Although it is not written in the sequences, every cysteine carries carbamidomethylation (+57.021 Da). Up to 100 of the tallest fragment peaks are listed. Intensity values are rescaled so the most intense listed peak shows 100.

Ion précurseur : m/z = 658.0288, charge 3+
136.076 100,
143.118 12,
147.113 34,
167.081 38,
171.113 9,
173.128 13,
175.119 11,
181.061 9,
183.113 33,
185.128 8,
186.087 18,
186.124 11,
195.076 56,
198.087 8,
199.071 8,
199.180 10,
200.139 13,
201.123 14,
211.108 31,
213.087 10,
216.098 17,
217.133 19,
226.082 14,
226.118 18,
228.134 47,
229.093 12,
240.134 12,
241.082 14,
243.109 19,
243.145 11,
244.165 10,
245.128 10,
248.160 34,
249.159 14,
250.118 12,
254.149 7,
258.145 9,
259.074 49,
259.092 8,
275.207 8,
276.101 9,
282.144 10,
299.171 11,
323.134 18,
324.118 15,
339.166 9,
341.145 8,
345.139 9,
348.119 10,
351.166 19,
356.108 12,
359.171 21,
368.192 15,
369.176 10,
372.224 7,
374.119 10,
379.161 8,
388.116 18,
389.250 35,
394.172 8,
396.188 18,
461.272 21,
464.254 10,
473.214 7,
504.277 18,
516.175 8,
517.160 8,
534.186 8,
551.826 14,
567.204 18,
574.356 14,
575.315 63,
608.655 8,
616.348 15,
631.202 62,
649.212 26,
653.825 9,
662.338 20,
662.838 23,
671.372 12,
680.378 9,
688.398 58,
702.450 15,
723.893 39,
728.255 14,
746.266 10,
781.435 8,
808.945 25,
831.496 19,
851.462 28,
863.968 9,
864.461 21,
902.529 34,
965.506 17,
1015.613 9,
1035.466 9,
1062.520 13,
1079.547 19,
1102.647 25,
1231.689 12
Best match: LNQGLSQESLAEKINVTK (99%)
Monoisotopic mass: 1971.0637 Da | Error: +0.5 ppm | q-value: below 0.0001 | From protein: Peptidase, S24-like (VSAL_p320_13, B6ET56) | Protein positions: 13-30 | Protein's organism: Aliivibrio salmonicida | Neutral mass: 1971.065 Da
Fragment assignments: {"228.134": "b2", "723.893": "y13^2", "902.529": "y8", "248.160": "y2", "147.113": "y1", "211.108": "b2-17", "1102.647": "y10", "808.945": "y15^2", "461.272": "y4", "864.461": "y16-17^2", "831.496": "y7", "396.188": "b4-17", "616.348": "y11^2", "702.450": "y6", "551.826": "y10^2", "574.356": "y5", "200.139": "a2", "240.134": "internal GLS-18", "1231.689": "y11", "671.372": "y12-18^2", "299.171": "internal QGL", "339.166": "b3-17", "863.968": "y16-18^2", "345.139": "internal SQE", "258.145": "internal GLS", "1015.613": "y9", "680.378": "y12^2"}
Probable co-eluting peptide: QM(ox)EEDPFNNYLADNKK/3 at m/z 657.96, with y2 275.207, b2 276.101, y3 389.250, y4 504.277, b4 534.186, y5 575.315, b5 649.212, y6 688.398, b6 746.266, y7 851.462, y8 965.506, y9 1079.547

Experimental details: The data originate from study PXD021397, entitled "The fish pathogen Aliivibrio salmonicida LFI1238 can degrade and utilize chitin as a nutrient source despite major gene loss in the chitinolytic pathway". The sample derives from Aliivibrio salmonicida LFI1238. Recorded for this sample: strain: LFI1238; medium: minimal medium with 1% beta-chitin as sole carbon source; time: mid-exponential phase. The protease used was trypsin. Instrument and fragmentation method: Q Exactive, HCD.